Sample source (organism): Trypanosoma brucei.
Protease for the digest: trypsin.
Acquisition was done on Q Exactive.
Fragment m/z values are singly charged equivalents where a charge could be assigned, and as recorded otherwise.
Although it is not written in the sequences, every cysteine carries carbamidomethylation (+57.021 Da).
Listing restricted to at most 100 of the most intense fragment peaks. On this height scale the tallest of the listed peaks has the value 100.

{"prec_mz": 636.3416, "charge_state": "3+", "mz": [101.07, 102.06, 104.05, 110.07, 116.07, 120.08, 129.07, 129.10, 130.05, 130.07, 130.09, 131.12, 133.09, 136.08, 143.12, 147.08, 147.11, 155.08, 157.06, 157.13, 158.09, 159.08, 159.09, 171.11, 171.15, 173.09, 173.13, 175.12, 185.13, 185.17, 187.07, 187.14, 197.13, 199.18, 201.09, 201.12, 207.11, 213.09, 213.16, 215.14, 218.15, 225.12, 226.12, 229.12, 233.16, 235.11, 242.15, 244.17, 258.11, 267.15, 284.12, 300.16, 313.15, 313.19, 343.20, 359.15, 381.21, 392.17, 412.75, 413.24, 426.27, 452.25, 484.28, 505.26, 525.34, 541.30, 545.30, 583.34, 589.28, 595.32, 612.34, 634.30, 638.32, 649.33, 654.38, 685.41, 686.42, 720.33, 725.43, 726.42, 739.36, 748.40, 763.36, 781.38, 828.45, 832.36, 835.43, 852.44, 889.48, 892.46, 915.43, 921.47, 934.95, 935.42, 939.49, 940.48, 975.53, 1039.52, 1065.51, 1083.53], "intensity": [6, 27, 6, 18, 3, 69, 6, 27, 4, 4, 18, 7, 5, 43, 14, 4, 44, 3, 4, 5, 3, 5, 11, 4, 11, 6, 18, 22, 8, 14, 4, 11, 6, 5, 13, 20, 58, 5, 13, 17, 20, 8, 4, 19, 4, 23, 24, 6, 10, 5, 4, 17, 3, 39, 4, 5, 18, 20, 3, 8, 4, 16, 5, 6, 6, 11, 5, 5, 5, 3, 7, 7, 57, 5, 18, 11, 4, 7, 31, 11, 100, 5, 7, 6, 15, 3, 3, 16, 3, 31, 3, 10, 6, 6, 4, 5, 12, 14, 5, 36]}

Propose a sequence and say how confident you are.
IQAIVEAVGSSLTGEAYAK [0.99]

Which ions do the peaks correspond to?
{"739.36": "y(7)", "207.11": "int(AY-28)", "638.32": "y(6)", "147.11": "y(1)", "136.08": "imm Y", "313.19": "b(3)", "1083.53": "y(11)", "129.10": "y(1)-18", "102.06": "imm E", "242.15": "b(2)", "235.11": "int(AY)", "201.12": "y(2)-17", "218.15": "y(2)", "229.12": "int(VE)", "130.09": "y(1)-17", "654.38": "b(6)", "381.21": "y(3)", "300.16": "int(VEA)", "215.14": "int(LT)", "452.25": "y(4)", "852.44": "y(8)", "143.12": "int(AV-28)", "185.17": "int(IV-28)", "213.16": "int(IV)", "201.09": "int(EA)", "187.14": "int(LT-28)", "921.47": "y(9)-18", "258.11": "int(GEA)", "185.13": "int(AI)", "225.12": "b(2)-17", "525.34": "b(5)", "173.09": "int(EA-28)", "101.07": "imm Q", "197.13": "int(LT-18)", "157.13": "int(AI-28)", "159.08": "int(TG)", "359.15": "int(TGEA)", "426.27": "b(4)", "171.11": "int(AV)", "187.07": "int(GE)"}

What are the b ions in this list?
b2, b3, b4, b5 and b6.